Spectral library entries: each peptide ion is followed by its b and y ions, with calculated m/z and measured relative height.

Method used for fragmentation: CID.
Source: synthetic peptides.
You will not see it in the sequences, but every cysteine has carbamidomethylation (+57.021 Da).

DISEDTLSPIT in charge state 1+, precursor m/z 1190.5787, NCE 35
330.202[1] "y3" | 417.234[48] "y4" | 445.193[17] "b4" | 530.318[33] "y5" | 560.220[18] "b5" | 631.366[14] "y6" | 661.268[59] "b6" | 746.393[43] "y7"
774.352[252] "b7" | 861.384[1000] "b8" | 875.436[16] "y8" | 958.436[46] "b9" | 962.468[42] "y9" | 1071.520[417] "b10" | 1075.552[9] "y10"

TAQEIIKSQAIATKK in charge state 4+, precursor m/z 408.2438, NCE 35
126.090[2] "y3+++" | 138.108[2] "y2++" | 147.113[55] "y1" | 173.092[232] "b2" | 187.464[20] "y5+++" | 188.631[16] "y3++" | 211.143[30] "y6+++" | 224.150[89] "y4++"
253.829[8] "y7+++" | 275.208[23] "y2" | 280.692[86] "y5++" | 301.151[33] "b3" | 316.211[38] "y6++" | 325.538[16] "y9+++" | 376.255[225] "y3" | 380.240[105] "y7++"
392.732[110] "b7++" | 400.927[38] "y11+++" | 423.756[48] "y8++" | 430.193[89] "b4" | 443.942[64] "y12+++" | 447.293[1000] "y4" | 495.287[60] "b14+++" | 500.277[259] "b9++"
535.796[310] "b10++" | 543.277[73] "b5" | 544.345[321] "y10++" | 560.377[127] "y5" | 592.338[36] "b11++" | 600.887[101] "y11++" | 631.414[37] "y6" | 656.361[209] "b6"
665.409[282] "y12++" | 678.380[4] "b13++" | 729.438[1] "y13++" | 742.428[3] "b14++" | 759.472[3] "y7" | 784.456[7] "b7" | 846.504[9] "y8" | 871.488[13] "b8"
974.599[1] "y9" | 999.547[3] "b9" | 1070.584[9] "b10"

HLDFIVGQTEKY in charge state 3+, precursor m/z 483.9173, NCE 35
182.081[480] "y1" | 220.113[3] "y3++" | 251.150[22] "b2" | 257.126[14] "b4++" | 270.637[38] "y4++" | 310.176[95] "y2" | 313.668[138] "b5++" | 334.666[56] "y5++"
363.177[786] "y6++" | 363.203[786] "b6++" | 366.177[29] "b3" | 391.713[289] "b7++" | 412.711[319] "y7++" | 439.219[242] "y3" | 455.743[186] "b8++" | 506.267[262] "b9++"
513.246[250] "b4" | 540.266[214] "y4" | 570.788[75] "b10++" | 600.301[26] "y10++" | 626.330[1000] "b5" | 634.835[954] "b11++" | 668.325[239] "y5" | 725.346[791] "y6"
725.398[791] "b6" | 782.420[67] "b7" | 824.415[128] "y7" | 910.478[55] "b8" | 1011.526[10] "b9" | 1140.568[91] "b10"

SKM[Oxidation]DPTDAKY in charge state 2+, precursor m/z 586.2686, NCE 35
216.134[166] "b2" | 299.148[73] "y5++" | 310.176[329] "y2" | 363.170[222] "b3" | 381.213[656] "y3" | 431.684[67] "b8++" | 478.197[930] "b4" | 478.705[772] "y8++"
495.732[569] "b9++" | 542.753[186] "y9++" | 575.249[878] "b5" | 597.288[58] "y5" | 676.297[106] "b6" | 694.341[1000] "y6" | 791.324[720] "b7" | 809.368[220] "y7"
862.361[519] "b8" | 956.403[312] "y8"

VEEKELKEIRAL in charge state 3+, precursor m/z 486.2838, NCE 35
203.139[4] "y2" | 229.118[140] "b2" | 243.632[7] "b4++" | 301.187[2] "y5++" | 358.161[27] "b3" | 359.240[23] "y3" | 365.235[45] "y6++" | 421.777[536] "y7++"
428.742[41] "b7++" | 472.324[142] "y4" | 493.264[5] "b8++" | 550.345[122] "y9++" | 601.367[325] "y5" | 614.867[1000] "y10++" | 615.298[1000] "b5" | 663.375[2] "b11++"
679.388[452] "y11++" | 728.383[52] "b6" | 729.462[40] "y6" | 842.546[12] "y7" | 856.477[20] "b7" | 971.588[12] "y8" | 1099.683[1] "y9"

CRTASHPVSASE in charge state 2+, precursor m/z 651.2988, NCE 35
235.092[44] "y2" | 306.130[3] "y3" | 317.139[13] "b2" | 357.161[94] "b6++" | 393.162[42] "y4" | 405.687[66] "b7++" | 407.190[2] "y8++" | 418.187[6] "b3"
455.222[411] "b8++" | 492.230[9] "y5" | 493.233[4] "y10++" | 498.738[229] "b9++" | 534.256[225] "b10++" | 571.283[51] "y11++" | 576.256[82] "b5" | 577.772[279] "b11++"
589.283[563] "y6" | 713.315[1000] "b6" | 726.342[32] "y7" | 810.368[17] "b7" | 813.374[23] "y8" | 884.411[6] "y9" | 909.436[202] "b8" | 985.458[15] "y10"
996.468[8] "b9" | 1067.505[11] "b10" | 1141.560[1] "y11" | 1154.537[1] "b11"